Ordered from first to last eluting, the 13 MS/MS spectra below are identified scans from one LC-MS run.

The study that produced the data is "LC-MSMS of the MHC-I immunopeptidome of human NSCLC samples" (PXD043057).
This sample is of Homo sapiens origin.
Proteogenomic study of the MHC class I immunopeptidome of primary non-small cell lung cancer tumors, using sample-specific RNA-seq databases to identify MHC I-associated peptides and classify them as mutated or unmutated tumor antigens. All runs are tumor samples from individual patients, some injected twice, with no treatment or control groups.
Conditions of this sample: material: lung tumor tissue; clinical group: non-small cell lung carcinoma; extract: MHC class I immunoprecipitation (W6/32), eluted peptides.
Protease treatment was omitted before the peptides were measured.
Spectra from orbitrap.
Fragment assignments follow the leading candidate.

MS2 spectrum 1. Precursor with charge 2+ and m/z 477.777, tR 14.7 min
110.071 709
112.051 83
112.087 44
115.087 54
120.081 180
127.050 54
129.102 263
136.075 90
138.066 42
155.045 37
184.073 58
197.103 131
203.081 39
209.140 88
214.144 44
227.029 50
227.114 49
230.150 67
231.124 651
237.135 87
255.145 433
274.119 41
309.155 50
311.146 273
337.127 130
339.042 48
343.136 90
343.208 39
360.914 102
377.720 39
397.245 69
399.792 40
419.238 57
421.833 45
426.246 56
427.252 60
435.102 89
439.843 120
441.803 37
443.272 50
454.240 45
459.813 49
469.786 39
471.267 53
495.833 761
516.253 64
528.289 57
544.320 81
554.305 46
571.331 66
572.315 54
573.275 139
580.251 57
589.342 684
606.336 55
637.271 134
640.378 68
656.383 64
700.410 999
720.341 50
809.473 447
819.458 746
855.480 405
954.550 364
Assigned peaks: y2 255.145 | b5 471.267 | b6 572.315 | b7 700.410 | b8^2+ 419.238 | y2-H2O 237.135 | b2-NH3 197.103 | b5-NH3 454.240 | b6-H2O 554.305 | b8-H2O 819.458 | a5 443.272 | a6 544.320 | prec 954.550 | H immonium 110.071 | R-NH3 immonium 112.087
Likeliest peptide: GRSGLTKHV (confident)
Modifications: none | Neutral mass: 953.539 Da

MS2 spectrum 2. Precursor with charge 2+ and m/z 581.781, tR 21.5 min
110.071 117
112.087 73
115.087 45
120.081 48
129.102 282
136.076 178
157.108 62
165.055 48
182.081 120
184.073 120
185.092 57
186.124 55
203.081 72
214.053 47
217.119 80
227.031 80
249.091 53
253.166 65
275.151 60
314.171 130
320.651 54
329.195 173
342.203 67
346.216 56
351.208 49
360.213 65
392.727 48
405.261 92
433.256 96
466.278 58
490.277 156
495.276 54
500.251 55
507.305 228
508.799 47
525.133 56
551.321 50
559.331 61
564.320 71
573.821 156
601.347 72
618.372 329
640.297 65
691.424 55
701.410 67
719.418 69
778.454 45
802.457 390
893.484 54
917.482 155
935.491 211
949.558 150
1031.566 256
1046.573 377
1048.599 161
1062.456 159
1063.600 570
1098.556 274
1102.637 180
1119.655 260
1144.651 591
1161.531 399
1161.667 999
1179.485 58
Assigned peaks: y1 182.081 | b3 433.256 | b4 490.277 | b5 618.372 | b6 719.418 | b6^2+ 360.213 | b5-NH3 601.347 | b6-H2O 701.410 | b6-H2O^2+ 351.208 | b7-CH4SO 802.457 | b8-CH4SO 917.482 | a3 405.261 | a6 691.424 | R-NH3 immonium 112.087 | Y immonium 136.076
Likeliest peptide: RYIGKTM(ox)DY (fairly confident)
Modifications: oxidation on M7 | Neutral mass: 1161.547 Da

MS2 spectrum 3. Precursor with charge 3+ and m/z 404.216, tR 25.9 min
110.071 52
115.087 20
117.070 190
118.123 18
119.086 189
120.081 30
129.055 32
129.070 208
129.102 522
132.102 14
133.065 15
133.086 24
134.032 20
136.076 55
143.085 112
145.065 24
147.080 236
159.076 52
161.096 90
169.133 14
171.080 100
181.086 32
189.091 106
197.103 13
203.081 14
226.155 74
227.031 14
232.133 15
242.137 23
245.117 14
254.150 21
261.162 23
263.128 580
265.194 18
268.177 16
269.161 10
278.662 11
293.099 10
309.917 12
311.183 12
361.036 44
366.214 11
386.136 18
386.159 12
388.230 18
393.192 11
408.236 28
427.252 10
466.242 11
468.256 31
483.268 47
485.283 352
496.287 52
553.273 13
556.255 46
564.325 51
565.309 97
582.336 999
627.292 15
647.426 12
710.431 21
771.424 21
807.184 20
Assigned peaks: y3 393.192 | y3^2+ 197.103 | y4 556.255 | y5 627.292 | b2-NH3 268.177 | b4-NH3 496.287 | Y immonium 136.076
Likeliest peptide: KRLDAAYRSM (fairly confident)
Modifications: none | Neutral mass: 1209.626 Da

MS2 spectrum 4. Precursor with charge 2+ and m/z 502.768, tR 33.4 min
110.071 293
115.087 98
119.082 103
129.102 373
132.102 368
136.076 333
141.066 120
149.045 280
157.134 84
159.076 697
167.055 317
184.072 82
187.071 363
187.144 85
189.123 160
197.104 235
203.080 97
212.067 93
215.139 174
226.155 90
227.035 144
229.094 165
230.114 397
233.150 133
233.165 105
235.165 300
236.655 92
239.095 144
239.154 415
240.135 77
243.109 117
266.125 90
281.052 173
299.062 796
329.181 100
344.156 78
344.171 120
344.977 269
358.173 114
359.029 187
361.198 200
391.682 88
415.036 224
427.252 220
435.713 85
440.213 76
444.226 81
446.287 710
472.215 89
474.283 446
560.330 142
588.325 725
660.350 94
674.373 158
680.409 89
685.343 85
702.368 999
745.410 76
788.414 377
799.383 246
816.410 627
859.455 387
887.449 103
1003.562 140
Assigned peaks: y2 189.123 | b3 361.198 | b4 474.283 | b5 588.325 | b6 702.368 | b7 816.410 | b8 887.449 | b8^2+ 444.226 | b2-NH3 197.104 | b3-NH3 344.171 | b6-NH3 685.343 | b7-NH3 799.383 | b8-NH3^2+ 435.713 | a4 446.287 | a5 560.330 | a6 674.373 | a7 788.414 | a8 859.455
Likeliest peptide: GRFINNNAV (confident)
Modifications: none | Neutral mass: 1003.521 Da

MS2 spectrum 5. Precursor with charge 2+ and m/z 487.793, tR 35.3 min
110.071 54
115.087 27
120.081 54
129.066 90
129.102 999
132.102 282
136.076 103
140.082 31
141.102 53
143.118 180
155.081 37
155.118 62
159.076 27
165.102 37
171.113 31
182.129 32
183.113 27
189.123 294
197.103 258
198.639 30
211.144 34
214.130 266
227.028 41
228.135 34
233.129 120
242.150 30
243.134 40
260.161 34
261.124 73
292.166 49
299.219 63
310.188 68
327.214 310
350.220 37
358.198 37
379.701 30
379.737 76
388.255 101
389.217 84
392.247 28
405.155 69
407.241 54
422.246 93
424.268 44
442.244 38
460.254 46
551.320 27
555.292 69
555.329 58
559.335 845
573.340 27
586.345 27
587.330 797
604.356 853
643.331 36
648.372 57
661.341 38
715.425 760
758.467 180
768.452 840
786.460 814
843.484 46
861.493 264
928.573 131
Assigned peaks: y1 132.102 | y2 189.123 | y3 260.161 | y4 388.255 | y5 551.320 | y6 648.372 | b2 214.130 | b3 327.214 | b4 424.268 | b5 587.330 | b6 715.425 | b7 786.460 | b8 843.484 | b8^2+ 422.246 | y2-H2O 171.113 | y3-H2O 242.150 | b2-NH3 197.103 | b3-NH3 310.188 | b4-NH3 407.241 | b7-H2O 768.452 | a3 299.219 | a5 559.335 | a7 758.467 | internal AG 129.066 | internal LP 211.144 | internal PY-CO 233.129 | internal PY 261.124 | internal YK 292.166 | internal PYK 389.217 | internal PYKA 460.254 | Y immonium 136.076
Likeliest peptide: GRLPYKAGL (confident)
Modifications: none | Neutral mass: 973.571 Da

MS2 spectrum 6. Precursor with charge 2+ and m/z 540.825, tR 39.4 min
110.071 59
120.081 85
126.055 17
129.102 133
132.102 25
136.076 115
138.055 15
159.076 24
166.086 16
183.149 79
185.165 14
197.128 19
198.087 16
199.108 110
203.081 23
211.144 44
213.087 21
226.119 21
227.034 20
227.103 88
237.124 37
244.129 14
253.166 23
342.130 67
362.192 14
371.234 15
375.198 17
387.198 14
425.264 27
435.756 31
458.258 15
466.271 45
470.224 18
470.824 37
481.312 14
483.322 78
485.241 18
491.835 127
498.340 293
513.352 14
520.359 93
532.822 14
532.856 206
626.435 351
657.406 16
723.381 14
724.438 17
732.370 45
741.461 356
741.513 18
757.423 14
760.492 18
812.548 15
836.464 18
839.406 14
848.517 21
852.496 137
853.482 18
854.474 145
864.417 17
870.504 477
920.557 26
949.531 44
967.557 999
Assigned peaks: y1 132.102 | y4 498.340 | y5 626.435 | y6 741.461 | y6^2+ 371.234 | y7 870.504 | y7^2+ 435.756 | y8 967.557 | b2 211.144 | b7 836.464 | y4-NH3 481.312 | y6-NH3 724.438 | y7-H2O 852.496 | y7-NH3 853.482 | b8-H2O^2+ 466.271 | a2 183.149 | internal PE-CO 199.108 | internal PE 227.103 | internal DK 244.129 | internal PED 342.130 | internal PEDK 470.224 | internal PEDKPR 723.381
Likeliest peptide: LPEDKPRLI (confident)
Modifications: none | Neutral mass: 1079.635 Da

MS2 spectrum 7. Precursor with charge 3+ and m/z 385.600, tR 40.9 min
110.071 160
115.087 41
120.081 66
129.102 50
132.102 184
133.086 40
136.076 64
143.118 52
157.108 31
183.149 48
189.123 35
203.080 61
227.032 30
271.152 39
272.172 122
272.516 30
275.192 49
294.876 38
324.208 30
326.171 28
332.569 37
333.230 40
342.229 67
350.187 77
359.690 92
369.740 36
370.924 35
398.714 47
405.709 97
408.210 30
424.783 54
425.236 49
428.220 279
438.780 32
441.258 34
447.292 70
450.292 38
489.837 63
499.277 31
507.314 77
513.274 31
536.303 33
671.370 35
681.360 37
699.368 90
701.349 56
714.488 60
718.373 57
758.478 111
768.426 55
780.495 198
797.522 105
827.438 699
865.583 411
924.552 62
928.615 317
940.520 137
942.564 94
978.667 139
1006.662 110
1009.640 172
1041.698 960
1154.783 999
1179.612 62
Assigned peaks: y1 132.102 | y6 714.488 | b2^2+ 157.108 | b6 797.522 | b6-NH3 780.495 | b7-NH3^2+ 447.292 | b8-NH3 1006.662 | prec 1154.783
Likeliest peptide: RRKTVRLLL (fairly confident)
Modifications: none | Neutral mass: 1153.778 Da

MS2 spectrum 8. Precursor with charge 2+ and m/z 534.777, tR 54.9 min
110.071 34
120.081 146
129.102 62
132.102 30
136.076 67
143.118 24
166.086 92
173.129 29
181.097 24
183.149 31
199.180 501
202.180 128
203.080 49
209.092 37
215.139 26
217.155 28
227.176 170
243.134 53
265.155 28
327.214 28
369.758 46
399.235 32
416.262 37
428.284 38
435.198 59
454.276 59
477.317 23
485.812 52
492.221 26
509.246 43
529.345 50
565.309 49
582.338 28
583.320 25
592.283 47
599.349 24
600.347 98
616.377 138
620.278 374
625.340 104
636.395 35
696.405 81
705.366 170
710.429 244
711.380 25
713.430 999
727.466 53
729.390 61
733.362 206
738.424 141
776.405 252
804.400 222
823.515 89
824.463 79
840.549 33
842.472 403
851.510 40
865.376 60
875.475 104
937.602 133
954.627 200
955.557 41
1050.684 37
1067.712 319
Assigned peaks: y1 166.086 | y2 265.155 | b3 435.198 | b4 492.221 | b5 620.278 | b6 733.362 | b7 804.400 | a5 592.283 | a6 705.366 | a7 776.405 | F immonium 120.081 | Y immonium 136.076
Likeliest peptide: RYDGQIAVF (confident)
Modifications: none | Neutral mass: 1067.539 Da

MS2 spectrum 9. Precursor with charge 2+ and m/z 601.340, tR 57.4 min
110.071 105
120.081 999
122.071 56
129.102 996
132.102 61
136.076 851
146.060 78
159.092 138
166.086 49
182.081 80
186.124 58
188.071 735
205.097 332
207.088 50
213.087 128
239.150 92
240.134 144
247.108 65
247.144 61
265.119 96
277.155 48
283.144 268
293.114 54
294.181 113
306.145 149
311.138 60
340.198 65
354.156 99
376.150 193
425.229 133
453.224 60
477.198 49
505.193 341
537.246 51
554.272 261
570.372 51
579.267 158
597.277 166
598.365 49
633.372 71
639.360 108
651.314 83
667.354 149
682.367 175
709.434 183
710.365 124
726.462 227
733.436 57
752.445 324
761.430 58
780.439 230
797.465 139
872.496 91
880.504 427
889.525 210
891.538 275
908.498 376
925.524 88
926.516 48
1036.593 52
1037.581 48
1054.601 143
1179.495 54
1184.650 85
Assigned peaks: y1 166.086 | y2 294.181 | y7 891.538 | y8 1054.601 | b2 311.138 | b4 554.272 | b5 667.354 | b6 780.439 | b7 908.498 | b8 1036.593 | y2-NH3 277.155 | y8-NH3 1037.581 | b4-NH3 537.246 | a2 283.144 | a5 639.360 | a6 752.445 | a7 880.504 | F immonium 120.081 | Y immonium 136.076
Likeliest peptide: FYSRLLQKF (confident)
Modifications: none | Neutral mass: 1200.665 Da

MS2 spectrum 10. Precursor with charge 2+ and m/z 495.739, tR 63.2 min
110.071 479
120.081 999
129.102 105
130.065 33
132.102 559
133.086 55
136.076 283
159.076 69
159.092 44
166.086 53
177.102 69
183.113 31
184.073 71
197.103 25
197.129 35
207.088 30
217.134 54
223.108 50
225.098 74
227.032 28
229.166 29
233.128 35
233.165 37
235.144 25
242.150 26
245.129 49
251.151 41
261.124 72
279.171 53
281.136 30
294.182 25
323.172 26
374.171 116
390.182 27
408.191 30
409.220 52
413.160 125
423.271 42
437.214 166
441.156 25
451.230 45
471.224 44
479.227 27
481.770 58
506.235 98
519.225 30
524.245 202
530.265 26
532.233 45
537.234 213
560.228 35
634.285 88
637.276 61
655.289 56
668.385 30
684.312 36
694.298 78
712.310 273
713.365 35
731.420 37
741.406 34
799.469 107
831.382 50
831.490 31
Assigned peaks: y1 132.102 | y2 279.171 | b4 437.214 | b5 524.245 | b6 655.289 | b7 712.310 | b5-H2O 506.235 | b6-H2O 637.276 | b7-H2O 694.298 | a2 159.076 | a4 409.220 | a7 684.312 | internal HS-CO 197.103 | internal HS-H2O 207.088 | internal HS 225.098 | internal IH 251.151 | internal HSMG 413.160 | H immonium 110.071 | F immonium 120.081
Likeliest peptide: DAIHSMGFI (confident)
Modifications: none | Neutral mass: 989.463 Da

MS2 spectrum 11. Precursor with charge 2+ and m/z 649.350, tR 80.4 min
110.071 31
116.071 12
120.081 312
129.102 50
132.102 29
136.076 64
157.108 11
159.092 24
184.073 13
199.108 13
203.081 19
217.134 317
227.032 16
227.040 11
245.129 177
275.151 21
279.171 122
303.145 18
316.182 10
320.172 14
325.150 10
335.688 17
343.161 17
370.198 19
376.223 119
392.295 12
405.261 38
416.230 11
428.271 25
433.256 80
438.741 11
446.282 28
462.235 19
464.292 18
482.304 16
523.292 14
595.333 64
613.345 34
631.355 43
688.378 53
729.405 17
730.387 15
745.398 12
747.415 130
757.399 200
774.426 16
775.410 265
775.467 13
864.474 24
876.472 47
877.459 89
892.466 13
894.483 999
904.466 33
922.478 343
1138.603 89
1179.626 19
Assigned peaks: y1 132.102 | y2 279.171 | y3 376.223 | y4 523.292 | b2 320.172 | b3 433.256 | b5 631.355 | b5^2+ 316.182 | b6 688.378 | b7 775.410 | b8 922.478 | b2-NH3 303.145 | b3-NH3 416.230 | b5-H2O 613.345 | b6-H2O^2+ 335.688 | b7-H2O 757.399 | b8-H2O 904.466 | a3 405.261 | a7 747.415 | a8 894.483 | internal PT 199.108 | internal FP-CO 217.134 | internal FP 245.129 | internal PTGS 343.161 | F immonium 120.081 | Y immonium 136.076
Likeliest peptide: RYLPTGSFPFL (confident)
Modifications: none | Neutral mass: 1296.685 Da

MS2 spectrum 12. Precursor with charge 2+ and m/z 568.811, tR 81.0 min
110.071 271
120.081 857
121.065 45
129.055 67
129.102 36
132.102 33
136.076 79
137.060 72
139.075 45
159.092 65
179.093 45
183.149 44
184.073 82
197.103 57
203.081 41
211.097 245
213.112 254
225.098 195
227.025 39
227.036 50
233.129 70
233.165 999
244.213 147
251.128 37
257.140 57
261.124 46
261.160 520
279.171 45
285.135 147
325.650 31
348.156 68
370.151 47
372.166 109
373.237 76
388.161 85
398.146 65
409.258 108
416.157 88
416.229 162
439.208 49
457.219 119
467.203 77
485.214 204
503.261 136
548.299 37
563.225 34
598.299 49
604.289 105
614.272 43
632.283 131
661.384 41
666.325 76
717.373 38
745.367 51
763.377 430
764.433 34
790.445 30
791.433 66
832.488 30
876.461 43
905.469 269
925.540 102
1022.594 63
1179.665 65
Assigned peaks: y1 132.102 | y2 279.171 | y3 416.229 | y4 503.261 | y5 666.325 | y6 763.377 | y7 876.461 | b2 261.160 | y6-H2O 745.367 | a2 233.165 | internal SH-CO 197.103 | internal SH 225.098 | internal PY-CO 233.129 | internal HF-CO 257.140 | internal PY 261.124 | internal HF 285.135 | internal PYS 348.156 | internal YSH-H2O 370.151 | internal SHF 372.166 | internal YSH 388.161 | internal PYSH 485.214 | internal PYSHF 632.283 | H immonium 110.071 | F immonium 120.081 | Y immonium 136.076
Likeliest peptide: LFLPYSHFL (confident)
Modifications: none | Neutral mass: 1135.607 Da

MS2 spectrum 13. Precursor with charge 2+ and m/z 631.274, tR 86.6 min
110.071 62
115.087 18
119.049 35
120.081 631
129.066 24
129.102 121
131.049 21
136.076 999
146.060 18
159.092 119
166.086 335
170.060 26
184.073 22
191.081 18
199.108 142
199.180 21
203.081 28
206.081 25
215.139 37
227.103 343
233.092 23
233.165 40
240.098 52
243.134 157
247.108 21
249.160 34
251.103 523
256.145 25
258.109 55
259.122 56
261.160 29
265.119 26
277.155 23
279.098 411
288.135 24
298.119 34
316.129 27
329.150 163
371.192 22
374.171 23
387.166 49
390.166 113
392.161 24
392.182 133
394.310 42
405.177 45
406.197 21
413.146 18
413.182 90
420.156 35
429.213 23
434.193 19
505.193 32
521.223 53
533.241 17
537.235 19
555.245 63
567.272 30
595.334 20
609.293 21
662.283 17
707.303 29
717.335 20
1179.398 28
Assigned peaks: y1 166.086 | y2 329.150 | y4 555.245 | b2 279.098 | b3 392.182 | b4 521.223 | b5 707.303 | y4-H2O 537.235 | b3-H2O 374.171 | a2 251.103 | internal PE-CO 199.108 | internal LE-CO 215.139 | internal PE 227.103 | internal LE 243.134 | internal YL-CO 249.160 | internal YL 277.155 | internal EW-CO 288.135 | internal EW-H2O 298.119 | internal EW 316.129 | internal PEY 390.166 | internal YLE 406.197 | internal EWP 413.182 | internal LEW 429.213 | F immonium 120.081 | Y immonium 136.076 | W immonium 159.092
Likeliest peptide: DYLEWPEYF (confident)
Modifications: none | Neutral mass: 1260.533 Da